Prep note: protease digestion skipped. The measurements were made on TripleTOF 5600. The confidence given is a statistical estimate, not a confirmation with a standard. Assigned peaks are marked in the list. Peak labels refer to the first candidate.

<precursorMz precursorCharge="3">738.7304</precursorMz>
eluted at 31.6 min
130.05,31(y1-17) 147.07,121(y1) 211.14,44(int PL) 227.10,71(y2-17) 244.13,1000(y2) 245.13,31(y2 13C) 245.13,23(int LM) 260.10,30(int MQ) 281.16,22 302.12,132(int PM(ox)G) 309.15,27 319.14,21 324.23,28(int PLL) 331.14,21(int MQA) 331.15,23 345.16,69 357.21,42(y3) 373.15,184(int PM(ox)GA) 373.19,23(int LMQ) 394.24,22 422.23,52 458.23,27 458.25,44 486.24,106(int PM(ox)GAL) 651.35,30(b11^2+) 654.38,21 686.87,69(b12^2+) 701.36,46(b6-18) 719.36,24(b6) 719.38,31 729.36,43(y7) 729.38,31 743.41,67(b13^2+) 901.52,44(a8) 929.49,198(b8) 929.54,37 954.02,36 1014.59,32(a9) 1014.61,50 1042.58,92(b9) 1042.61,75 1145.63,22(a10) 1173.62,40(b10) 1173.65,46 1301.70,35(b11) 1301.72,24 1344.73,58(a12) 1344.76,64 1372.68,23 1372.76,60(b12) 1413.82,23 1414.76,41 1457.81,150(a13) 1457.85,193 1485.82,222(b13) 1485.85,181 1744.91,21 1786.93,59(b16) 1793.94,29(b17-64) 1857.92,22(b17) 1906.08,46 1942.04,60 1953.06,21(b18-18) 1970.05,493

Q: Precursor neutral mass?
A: 2213.169 Da, where the mass equals 3 times (m/z − 1.00728).

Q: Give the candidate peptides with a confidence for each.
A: KMRMATPLLMQALPM(ox)GALPQ, 0.99

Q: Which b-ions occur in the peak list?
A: b6, b8, b9, b10, b11, b12, b13, b16 and b17.

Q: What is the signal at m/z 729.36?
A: m/z 729.36 represents y7, namely the last 7 residues (PMGALPQ), charge 1+.